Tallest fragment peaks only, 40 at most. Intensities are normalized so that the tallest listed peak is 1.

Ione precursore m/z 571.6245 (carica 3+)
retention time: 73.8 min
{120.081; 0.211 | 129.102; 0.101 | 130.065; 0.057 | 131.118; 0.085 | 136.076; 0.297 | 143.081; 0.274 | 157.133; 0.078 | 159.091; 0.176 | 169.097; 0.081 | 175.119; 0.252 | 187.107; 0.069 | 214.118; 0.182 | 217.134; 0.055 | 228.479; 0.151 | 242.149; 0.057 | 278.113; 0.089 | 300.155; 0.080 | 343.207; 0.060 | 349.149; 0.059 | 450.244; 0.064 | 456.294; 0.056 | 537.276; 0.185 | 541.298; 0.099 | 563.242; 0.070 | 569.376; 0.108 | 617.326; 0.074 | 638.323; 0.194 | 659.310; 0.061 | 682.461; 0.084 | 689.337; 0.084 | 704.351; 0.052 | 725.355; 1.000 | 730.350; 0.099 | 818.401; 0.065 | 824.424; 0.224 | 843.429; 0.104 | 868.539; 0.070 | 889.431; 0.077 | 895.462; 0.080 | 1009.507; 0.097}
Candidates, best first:
* AAALDVYNAVSTSFQR (very high)
Elemental formula: C75H117N21O25
Monoisotopic mass: 1711.8529 Da
Matched intensity: 69%
Protein: ATPase family AAA domain-containing protein 5 (ATAD5, Q96QE3)
Position in protein: 854-869
Order not fixed by the main ion series: L4-V6, F14-Q15
Assignments:
{120.081; 0.211 = imm. F | 129.102; 0.101 = none | 130.065; 0.057 = none | 131.118; 0.085 = none | 136.076; 0.297 = imm. Y | 143.081; 0.274 = b2 | 157.133; 0.078 = none | 159.091; 0.176 = none | 169.097; 0.081 = VS-H2O internal | 175.119; 0.252 = y1 | 187.107; 0.069 = VS internal | 214.118; 0.182 = b3 | 217.134; 0.055 = none | 228.479; 0.151 = none | 242.149; 0.057 = none | 278.113; 0.089 = YN internal | 300.155; 0.080 = ALD internal | 343.207; 0.060 = none | 349.149; 0.059 = YNA internal | 450.244; 0.064 = y3 | 456.294; 0.056 = none | 537.276; 0.185 = y4 | 541.298; 0.099 = b6 | 563.242; 0.070 = none | 569.376; 0.108 = none | 617.326; 0.074 = none | 638.323; 0.194 = y5 | 659.310; 0.061 = none | 682.461; 0.084 = none | 689.337; 0.084 = none | 704.351; 0.052 = none | 725.355; 1.000 = y6 | 730.350; 0.099 = none | 818.401; 0.065 = b8 | 824.424; 0.224 = y7 | 843.429; 0.104 = none | 868.539; 0.070 = none | 889.431; 0.077 = b9 | 895.462; 0.080 = y8 | 1009.507; 0.097 = y9}

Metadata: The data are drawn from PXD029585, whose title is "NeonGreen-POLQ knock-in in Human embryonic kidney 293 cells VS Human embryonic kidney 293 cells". Sampled organism(s): Homo sapiens. Sample conditions: strain: HEK-293T; material: nuclear extract; extract: mNeonGreen-Trap immunoprecipitation. The protease used was trypsin. Which instrument and fragmentation? Orbitrap Exploris 480 and HCD.